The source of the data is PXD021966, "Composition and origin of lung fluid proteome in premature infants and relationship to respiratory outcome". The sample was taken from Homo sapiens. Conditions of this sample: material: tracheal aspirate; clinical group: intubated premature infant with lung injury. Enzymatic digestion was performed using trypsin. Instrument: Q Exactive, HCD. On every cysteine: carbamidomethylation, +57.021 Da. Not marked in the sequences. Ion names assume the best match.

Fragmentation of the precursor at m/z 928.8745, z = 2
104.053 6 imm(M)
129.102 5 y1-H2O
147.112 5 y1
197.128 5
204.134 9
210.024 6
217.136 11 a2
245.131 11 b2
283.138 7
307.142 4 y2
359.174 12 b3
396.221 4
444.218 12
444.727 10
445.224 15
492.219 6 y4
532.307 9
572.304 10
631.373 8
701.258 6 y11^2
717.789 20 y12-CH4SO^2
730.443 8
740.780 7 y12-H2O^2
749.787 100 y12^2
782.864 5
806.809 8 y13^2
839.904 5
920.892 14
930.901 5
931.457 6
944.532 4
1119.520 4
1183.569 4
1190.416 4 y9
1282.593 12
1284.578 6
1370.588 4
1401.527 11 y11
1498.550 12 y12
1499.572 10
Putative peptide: MLNPPNFCEM[Oxidation]DGQCK - 99%
Monoisotopic mass: 1855.7361 Da | Intensity explained: 56% | Source protein: Antileukoproteinase (SLPI, P03973) | Taxon: Homo sapiens | Measured neutral mass: 1855.734 Da | Termini: one end was not made by the enzyme